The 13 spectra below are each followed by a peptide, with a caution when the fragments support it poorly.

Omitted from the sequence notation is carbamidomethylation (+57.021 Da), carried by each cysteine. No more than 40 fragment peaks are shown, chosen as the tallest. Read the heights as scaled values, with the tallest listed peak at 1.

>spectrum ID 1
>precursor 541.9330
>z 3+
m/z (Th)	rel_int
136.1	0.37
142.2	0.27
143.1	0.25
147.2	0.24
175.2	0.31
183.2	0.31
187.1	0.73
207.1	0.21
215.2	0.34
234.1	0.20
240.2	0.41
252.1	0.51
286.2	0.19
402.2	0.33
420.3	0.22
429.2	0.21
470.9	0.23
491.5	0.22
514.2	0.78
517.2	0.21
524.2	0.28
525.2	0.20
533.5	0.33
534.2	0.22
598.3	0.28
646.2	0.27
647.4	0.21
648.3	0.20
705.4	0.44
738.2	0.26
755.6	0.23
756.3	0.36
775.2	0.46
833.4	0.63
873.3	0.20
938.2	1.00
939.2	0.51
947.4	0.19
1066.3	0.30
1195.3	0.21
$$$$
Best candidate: LTN[Deamidated]VEKYEEDLNR
Probability: 99%
Not ruled out: n/a
Ion assignments: y7 = 938.2; a2 = 187.1; y7 isotope = 939.2; y6 = 775.2; y11++ = 705.4; imm(Y) = 136.1; y12++ = 756.3; b2 = 215.2; y3 = 402.2; y8++ = 533.5; y1 = 175.2; y8 = 1066.3; y9++ = 598.3; y5 = 646.2; b4 = 429.2; y9 = 1195.3; y4 = 517.2

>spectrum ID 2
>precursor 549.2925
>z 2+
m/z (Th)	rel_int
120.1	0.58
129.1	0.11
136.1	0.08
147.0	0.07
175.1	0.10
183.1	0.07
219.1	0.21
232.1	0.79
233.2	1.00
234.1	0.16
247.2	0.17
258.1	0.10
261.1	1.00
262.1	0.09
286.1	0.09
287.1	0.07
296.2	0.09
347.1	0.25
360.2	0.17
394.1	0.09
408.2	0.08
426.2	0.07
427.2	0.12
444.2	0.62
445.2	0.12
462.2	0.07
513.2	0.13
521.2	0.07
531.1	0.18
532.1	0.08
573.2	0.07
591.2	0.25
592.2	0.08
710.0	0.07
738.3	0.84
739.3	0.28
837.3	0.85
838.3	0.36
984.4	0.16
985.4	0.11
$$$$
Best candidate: IFVFFPN[Deamidated]GR
Probability: 99%
Not ruled out: n/a
Ion assignments: b2 = 261.1; a2 = 233.2; y7 = 837.3; y6 = 738.3; y2 = 232.1; y4 = 444.2; imm(F) = 120.1; y7 isotope = 838.3; y6 isotope = 739.3; y5 = 591.2; y3 = 347.1; b3 = 360.2; y8 = 984.4; y4-NH3 = 427.2; y4 isotope = 445.2; y8 isotope = 985.4; y1 = 175.1; y5++ = 296.2; y5 isotope = 592.2; y5-H2O = 573.2; y4-H2O = 426.2

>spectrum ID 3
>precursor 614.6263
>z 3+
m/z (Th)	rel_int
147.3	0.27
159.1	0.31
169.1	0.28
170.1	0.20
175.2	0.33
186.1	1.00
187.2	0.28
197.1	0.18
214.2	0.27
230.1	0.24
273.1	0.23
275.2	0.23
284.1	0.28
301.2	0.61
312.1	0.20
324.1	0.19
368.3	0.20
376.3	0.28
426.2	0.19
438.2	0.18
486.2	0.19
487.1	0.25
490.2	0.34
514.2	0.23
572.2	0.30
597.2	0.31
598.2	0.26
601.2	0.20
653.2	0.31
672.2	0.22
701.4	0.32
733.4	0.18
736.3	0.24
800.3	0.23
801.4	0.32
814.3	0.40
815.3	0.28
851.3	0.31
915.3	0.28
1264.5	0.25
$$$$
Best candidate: NVYHWNIDM[Oxidation]YNTKK
Probability: 99%
Not ruled out: n/a
Ion assignments: a2 = 186.1; b6 = 814.3; y4 = 490.2; y5 = 653.2; imm(W) = 159.1; y9++ = 572.2; y7 = 915.3; y3 = 376.3; y1 = 147.3; b2 = 214.2; y2 = 275.2; b4 = 514.2; y6 = 800.3; a5 = 672.2; a4 = 486.2; y11++ = 733.4; b2-NH3 = 197.1

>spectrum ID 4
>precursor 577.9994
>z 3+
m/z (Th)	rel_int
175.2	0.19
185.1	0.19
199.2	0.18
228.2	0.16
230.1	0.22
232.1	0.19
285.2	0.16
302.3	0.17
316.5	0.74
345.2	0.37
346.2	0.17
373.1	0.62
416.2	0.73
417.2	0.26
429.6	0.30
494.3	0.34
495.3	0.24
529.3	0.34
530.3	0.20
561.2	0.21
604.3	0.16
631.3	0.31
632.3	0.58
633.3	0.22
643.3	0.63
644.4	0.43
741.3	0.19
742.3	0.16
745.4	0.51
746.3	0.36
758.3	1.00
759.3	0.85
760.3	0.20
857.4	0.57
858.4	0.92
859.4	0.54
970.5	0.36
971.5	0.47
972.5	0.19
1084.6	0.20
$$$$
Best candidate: QGVVQHLLVN[Deamidated]NLALGR
Probability: 60%
Not ruled out: QGVVQHLLVNN[Deamidated]LALGR (prob. 40%)
Ion assignments, taking the likeliest candidate: y7 = 758.3; y4 = 416.2; y6 = 643.3; b6-NH3 = 632.3; y8 = 857.4; b7-NH3 = 745.4; y3 = 345.2; y9 = 970.5; y5 = 529.3; b5-H2O = 494.3; b6-H2O = 631.3; y4 isotope = 417.2; b6-NH3 isotope = 633.3; y7-NH3 = 741.3; y1 = 175.2; y2 = 232.1; b3 = 285.2

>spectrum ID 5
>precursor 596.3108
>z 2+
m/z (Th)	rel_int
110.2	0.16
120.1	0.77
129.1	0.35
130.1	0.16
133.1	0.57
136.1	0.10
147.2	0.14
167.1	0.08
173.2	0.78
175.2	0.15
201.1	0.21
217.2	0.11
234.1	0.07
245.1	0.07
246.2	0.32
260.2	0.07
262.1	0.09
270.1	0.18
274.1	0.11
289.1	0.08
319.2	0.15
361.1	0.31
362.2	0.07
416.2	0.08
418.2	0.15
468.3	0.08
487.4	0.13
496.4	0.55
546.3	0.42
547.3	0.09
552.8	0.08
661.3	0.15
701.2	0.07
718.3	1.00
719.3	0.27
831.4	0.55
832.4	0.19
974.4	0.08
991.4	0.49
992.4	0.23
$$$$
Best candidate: SLCIGDKVGSR
Probability: 99%
Not ruled out: n/a
Ion assignments: y7 = 718.3; a2 = 173.2; y9++ = 496.4; y8 = 831.4; y9 = 991.4; y5 = 546.3; b3 = 361.1; y7 isotope = 719.3; y9 isotope = 992.4; b2 = 201.1; y8 isotope = 832.4; y4 = 418.2; y1 = 175.2; y3 = 319.2; y6 = 661.3; y9-H2O++ = 487.4; y5 isotope = 547.3; y2 = 262.1; y10++ = 552.8; y9-NH3 = 974.4; y8++ = 416.2; y2-NH3 = 245.1; b3 isotope = 362.2; y7-NH3 = 701.2

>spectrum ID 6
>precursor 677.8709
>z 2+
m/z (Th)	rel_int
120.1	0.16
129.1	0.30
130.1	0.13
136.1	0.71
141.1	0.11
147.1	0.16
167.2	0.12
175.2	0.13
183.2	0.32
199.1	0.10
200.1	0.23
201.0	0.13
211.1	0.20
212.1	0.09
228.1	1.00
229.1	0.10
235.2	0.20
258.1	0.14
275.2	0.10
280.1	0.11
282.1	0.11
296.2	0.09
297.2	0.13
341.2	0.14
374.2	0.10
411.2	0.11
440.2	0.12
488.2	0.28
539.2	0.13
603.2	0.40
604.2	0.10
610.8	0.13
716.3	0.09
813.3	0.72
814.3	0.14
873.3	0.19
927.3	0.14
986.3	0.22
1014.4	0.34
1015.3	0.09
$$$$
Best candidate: LNISNPLN[Deamidated]NVQK
Probability: 85%
Not ruled out: LNISNPLNN[Deamidated]VQK (prob. 10%)
Ion assignments, taking the likeliest candidate: b2 = 228.1; y7 = 813.3; y5 = 603.2; y9 = 1014.4; y1-H2O or y2-H2O++ = 129.1; y4 = 488.2; a2 = 200.1; b2-NH3 = 211.1; y1 = 147.1; y8 = 927.3; b3 = 341.2; y7 isotope = 814.3; y2-NH3 = 258.1; b4-NH3 = 411.2; y2 = 275.2; y5 isotope = 604.2; y3 = 374.2; y6 = 716.3; y9 isotope = 1015.3

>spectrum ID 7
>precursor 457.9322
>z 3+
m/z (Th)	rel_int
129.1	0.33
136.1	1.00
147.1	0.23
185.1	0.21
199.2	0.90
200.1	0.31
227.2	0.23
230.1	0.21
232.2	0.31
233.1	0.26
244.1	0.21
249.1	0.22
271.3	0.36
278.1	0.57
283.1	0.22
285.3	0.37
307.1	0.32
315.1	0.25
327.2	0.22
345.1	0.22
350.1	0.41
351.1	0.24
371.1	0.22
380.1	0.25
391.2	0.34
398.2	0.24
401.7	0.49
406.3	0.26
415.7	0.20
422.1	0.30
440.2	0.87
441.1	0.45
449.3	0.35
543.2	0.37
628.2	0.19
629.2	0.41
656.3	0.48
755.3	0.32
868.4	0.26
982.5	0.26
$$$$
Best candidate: LLYNLVIHVCK
Probability: 99%
Not ruled out: n/a
Ion assignments: imm(Y) = 136.1; a2 = 199.2; y5 = 656.3; y4 = 543.2; y1-H2O = 129.1; y2 = 307.1; y6 = 755.3; y7 = 868.4; y3 or b7-H2O++ = 406.3; y8 = 982.5; b2 = 227.2; y1 = 147.1; b7++ = 415.7

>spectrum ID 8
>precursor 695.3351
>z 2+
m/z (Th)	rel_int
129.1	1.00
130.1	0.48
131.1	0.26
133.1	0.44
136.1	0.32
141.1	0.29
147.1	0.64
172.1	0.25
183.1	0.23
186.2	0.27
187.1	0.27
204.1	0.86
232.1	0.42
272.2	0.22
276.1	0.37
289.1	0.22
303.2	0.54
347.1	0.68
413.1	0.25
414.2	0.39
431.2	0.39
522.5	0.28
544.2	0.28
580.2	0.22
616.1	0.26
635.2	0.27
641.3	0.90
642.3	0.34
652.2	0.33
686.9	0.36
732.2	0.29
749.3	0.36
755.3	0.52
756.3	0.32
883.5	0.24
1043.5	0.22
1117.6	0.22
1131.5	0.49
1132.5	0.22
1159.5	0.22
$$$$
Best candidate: CADCKNPIQGVK
Probability: 98%
Not ruled out: n/a
Ion assignments: y1-H2O = 129.1; y6 = 641.3; a2 = 204.1; b3 = 347.1; y1 = 147.1; y3 = 303.2; y7 = 755.3; a1 = 133.1; b2 = 232.1; y4 = 431.2; b6 = 749.3; y6 isotope = 642.3; y7 isotope = 756.3; b6-NH3 = 732.2; y5 = 544.2; y9++ = 522.5; b5 = 635.2; y4-H2O = 413.1; y8 = 883.5; y9 = 1043.5; y10++ = 580.2

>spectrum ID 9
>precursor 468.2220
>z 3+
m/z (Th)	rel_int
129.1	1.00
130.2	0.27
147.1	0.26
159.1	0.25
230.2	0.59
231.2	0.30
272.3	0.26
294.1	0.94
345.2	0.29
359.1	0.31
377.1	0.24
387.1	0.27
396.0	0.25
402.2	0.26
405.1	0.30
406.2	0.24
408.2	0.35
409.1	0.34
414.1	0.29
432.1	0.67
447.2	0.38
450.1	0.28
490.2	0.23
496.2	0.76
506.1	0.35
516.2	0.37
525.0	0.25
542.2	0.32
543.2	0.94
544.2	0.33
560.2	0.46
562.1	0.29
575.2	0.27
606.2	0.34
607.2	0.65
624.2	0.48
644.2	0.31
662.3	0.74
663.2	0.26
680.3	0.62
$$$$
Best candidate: KFTESSVQSDM[Oxidation]K
Probability: 99%
Not ruled out: n/a
Ion assignments: y1-H2O = 129.1; y2 = 294.1; y4 = 496.2; b6 = 680.3; y5 = 624.2; b4 = 506.1; y3 = 409.1; b5-H2O = 575.2; y1 = 147.1; b3 = 377.1

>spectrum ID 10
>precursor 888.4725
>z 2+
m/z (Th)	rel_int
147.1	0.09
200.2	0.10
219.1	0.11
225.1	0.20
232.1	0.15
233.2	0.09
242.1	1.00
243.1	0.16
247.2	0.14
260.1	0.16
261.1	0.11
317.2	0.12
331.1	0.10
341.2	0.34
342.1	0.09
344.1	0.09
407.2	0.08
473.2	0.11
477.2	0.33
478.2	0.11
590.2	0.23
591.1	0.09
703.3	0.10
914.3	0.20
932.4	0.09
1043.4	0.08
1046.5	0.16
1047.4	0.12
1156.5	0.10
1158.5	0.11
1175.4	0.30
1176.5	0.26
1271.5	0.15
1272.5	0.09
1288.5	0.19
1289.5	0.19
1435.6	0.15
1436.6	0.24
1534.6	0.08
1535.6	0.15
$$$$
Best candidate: LQVFIENNDIICGLK
Probability: 99%
Not ruled out: n/a
Ion assignments: b2 = 242.1; b3 = 341.2; y4 = 477.2; y10 = 1175.4; y10 isotope = 1176.5; y5 = 590.2; y8-H2O = 914.3; b2-NH3 = 225.1; y11 = 1288.5; y9 = 1046.5; y2 = 260.1; y12 = 1435.6; y11-NH3 = 1271.5; y9 isotope = 1047.4; y3 = 317.2; y10-NH3 = 1158.5; y4 isotope = 478.2; y6 = 703.3; y5 isotope = 591.1; y8 = 932.4; y11-NH3 isotope = 1272.5; y1 = 147.1

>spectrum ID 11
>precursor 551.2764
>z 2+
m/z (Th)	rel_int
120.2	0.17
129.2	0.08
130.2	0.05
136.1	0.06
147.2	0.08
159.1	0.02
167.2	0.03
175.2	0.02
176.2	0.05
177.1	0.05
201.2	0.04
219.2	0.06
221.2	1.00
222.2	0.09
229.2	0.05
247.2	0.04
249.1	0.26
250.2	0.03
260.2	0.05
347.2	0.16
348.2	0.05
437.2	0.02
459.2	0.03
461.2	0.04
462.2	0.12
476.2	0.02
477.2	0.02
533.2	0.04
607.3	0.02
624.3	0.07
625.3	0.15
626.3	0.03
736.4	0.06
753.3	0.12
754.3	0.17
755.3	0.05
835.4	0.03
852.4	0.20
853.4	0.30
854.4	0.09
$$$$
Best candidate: TFVEYN[Deamidated]SLK
Probability: 99%
Not ruled out: n/a
Ion assignments: a2 = 221.2; y7 = 853.4; b2 = 249.1; y6 = 754.3; imm(F) = 120.2; y3 = 347.2; y5 = 625.3; y4 = 462.2; y7 isotope = 854.4; y1-H2O = 129.2; y1 = 147.2; imm(Y) = 136.1; y6-H2O = 736.4; b3 = 348.2; y2 = 260.2; b6 = 755.3; y7-H2O = 835.4; y5 isotope = 626.3; b4-H2O = 459.2; b4 = 477.2; y5-H2O = 607.3

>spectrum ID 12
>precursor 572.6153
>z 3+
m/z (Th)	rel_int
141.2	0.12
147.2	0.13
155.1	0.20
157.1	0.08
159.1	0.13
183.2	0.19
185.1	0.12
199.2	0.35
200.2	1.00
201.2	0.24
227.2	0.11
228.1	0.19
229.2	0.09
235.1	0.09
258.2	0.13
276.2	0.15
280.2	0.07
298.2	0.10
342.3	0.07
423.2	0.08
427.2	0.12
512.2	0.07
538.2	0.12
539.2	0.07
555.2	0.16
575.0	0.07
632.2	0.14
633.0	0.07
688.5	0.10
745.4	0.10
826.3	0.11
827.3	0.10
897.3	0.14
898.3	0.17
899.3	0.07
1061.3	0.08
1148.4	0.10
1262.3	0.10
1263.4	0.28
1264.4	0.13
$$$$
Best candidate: NILIDSYACKDFEK
Probability: 99%
Not ruled out: n/a
Ion assignments: a2 = 200.2; b2 = 228.1; y2 = 276.2; y7 = 897.3; y10++ = 632.2; y2-H2O = 258.2; y1 = 147.2; y4 = 538.2; y6 = 826.3; y10 = 1262.3; y11++ = 688.5; y3 = 423.2

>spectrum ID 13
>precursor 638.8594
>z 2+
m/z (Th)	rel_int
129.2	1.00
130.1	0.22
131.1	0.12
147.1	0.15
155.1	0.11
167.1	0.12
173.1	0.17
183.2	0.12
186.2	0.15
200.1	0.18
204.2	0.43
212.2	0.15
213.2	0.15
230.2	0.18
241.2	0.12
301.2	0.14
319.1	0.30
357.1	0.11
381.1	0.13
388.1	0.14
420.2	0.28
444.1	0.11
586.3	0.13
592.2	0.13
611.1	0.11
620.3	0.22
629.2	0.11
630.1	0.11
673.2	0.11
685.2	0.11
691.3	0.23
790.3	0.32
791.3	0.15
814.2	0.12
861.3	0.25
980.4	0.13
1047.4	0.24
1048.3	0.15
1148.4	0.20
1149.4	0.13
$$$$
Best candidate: KTSVAVATVTN[Deamidated]GK
Probability: 99%
Not ruled out: n/a
Ion assignments: y1-H2O = 129.2; y2 = 204.2; y8 = 790.3; y3 = 319.1; y4 = 420.2; y9 = 861.3; y11 = 1047.4; y7 = 691.3; y6 = 620.3; y12 = 1148.4; b2 = 230.2; y2-H2O = 186.2; y8 isotope = 791.3; b2-NH3 = 213.2; b2-H2O = 212.2; y1 = 147.1; y11 isotope = 1048.3; a4 = 388.1; y3-H2O = 301.2; b6 = 586.3; y12 isotope = 1149.4; parent-H2O++ = 630.1; y7-H2O = 673.2

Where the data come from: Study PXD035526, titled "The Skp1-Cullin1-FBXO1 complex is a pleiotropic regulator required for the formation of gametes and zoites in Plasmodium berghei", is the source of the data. Sample species: Plasmodium berghei anka. Formaldehyde-fixed parasites lysed in RIPA, anti-HA magnetic bead immunoprecipitation, on-bead urea reduction/alkylation and trypsin digestion, C18 desalting; nanoLC-ESI-MS/MS DDA on Q Exactive Plus or Orbitrap Fusion Lumos, 90 min C18 gradient. Low-resolution MS/MS; allow 0.5 m/z on fragment masses.